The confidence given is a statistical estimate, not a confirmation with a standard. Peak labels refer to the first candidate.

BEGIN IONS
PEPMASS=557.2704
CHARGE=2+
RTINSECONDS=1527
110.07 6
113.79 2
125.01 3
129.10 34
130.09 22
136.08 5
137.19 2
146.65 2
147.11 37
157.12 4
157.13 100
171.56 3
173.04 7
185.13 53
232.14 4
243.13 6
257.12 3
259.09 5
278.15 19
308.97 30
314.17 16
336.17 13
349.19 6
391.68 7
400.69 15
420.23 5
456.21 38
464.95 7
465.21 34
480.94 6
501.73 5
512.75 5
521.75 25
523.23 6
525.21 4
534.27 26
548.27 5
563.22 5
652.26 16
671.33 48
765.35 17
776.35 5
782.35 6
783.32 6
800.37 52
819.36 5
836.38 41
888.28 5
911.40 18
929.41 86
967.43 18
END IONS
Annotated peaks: y1 +K = 147.11, y2 +M = 278.15, y3 +A = 349.19, y4 +A = 420.23, y5 +N = 534.27, y6 +H = 671.33, y6++ = 336.17, y7 +E = 800.37, y7++ = 400.69, y8 +E = 929.41, y8++ = 465.21, y9++ +L = 521.75, b2 +AL = 185.13, b3 +E = 314.17, b7 = 765.35, b8 +A = 836.38, b9 +M = 967.43, y1-H2O = 129.10, y1-NH3 = 130.09, y7-H2O = 782.35, y7-H2O++ = 391.68, y8-H2O = 911.40, y8-H2O++ = 456.21, y9-H2O++ = 512.75, b8-NH3 = 819.36, a2 = 157.13, precursor-H2O++ = 548.27, LE internal = 243.13, NAA internal = 257.12, EE internal = 259.09, imm. H = 110.07
Best hit: ALEEHNAAMK
Chance of being right: 99%
Bonds covered: 9 of 9; From protein: Hamartin (TSC1, Q92574); Taxon: Homo sapiens; Neutral mass: 1112.526 Da; Residues the ladder does not order: none

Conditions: The biological material was derived from Homo sapiens. Fragmentation was done with HCD.